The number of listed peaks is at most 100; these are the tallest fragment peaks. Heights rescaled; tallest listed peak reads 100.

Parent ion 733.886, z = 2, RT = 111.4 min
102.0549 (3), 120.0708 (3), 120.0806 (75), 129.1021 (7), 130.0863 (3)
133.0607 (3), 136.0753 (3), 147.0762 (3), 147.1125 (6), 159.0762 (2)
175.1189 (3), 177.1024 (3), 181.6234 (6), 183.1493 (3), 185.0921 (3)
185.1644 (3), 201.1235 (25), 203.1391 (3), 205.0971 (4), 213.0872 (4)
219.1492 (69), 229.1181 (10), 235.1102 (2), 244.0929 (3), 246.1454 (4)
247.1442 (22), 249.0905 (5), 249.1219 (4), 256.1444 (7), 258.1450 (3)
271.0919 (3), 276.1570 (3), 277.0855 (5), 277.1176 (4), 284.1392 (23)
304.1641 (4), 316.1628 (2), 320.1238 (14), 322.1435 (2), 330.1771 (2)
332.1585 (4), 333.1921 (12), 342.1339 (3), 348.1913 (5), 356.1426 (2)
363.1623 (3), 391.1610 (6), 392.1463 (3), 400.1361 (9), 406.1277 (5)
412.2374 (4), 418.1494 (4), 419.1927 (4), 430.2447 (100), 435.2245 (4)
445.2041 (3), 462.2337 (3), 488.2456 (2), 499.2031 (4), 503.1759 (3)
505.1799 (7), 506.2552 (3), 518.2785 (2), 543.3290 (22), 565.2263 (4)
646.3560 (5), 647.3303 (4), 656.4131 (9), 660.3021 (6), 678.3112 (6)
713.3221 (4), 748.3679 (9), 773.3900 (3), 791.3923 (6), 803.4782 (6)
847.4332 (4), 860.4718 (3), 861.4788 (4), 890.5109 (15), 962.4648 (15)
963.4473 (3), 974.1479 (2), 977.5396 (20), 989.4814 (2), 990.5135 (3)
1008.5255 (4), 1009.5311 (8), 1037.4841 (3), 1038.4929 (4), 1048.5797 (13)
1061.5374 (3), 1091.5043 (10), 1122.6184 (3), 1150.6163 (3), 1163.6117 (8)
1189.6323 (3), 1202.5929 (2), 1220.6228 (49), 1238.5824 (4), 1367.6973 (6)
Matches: {"VFGDASSFLLPWK": 0.99}
Modified residues: none; Molecular formula: C72H103N15O18; Matched intensity: 63%; Bonds covered: 12 of 12; Cleavage: one end was not made by the enzyme
Fragment assignments:
- 120.0806: immonium F
- 129.1021: y(1)-H2O
- 130.0863: y(1)-NH3
- 147.1125: y(1)
- 159.0762: internal AS
- 177.1024: internal FG-CO
- 205.0971: internal FG
- 219.1492: a(2)
- 244.0929: internal GDA
- 247.1442: b(2)
- 256.1444: internal PW-CO
- 284.1392: internal PW
- 304.1641: b(3)
- 316.1628: y(2)-NH3
- 320.1238: internal FGD
- 333.1921: y(2)
- 348.1913: internal SFL
- 391.1610: internal FGDA
- 419.1927: b(4)
- 430.2447: y(3)
- 435.2245: internal SSFL
- 543.3290: y(4)
- 656.4131: y(5)
- 803.4782: y(6)
- 890.5109: y(7)
- 977.5396: y(8)
- 1048.5797: y(9)
- 1163.6117: y(10)
- 1220.6228: y(11)
- 1367.6973: y(12)

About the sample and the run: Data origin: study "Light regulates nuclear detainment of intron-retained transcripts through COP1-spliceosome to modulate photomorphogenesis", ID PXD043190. This one is from Arabidopsis thaliana. The sample: genotype: DCS2 overexpression (YFP tag); treatment: immunoprecipitation bait DCS2 (YFP tag). enzyme=trypsin. Tandem mass spectra were obtained on Orbitrap Fusion by means of HCD fragmentation.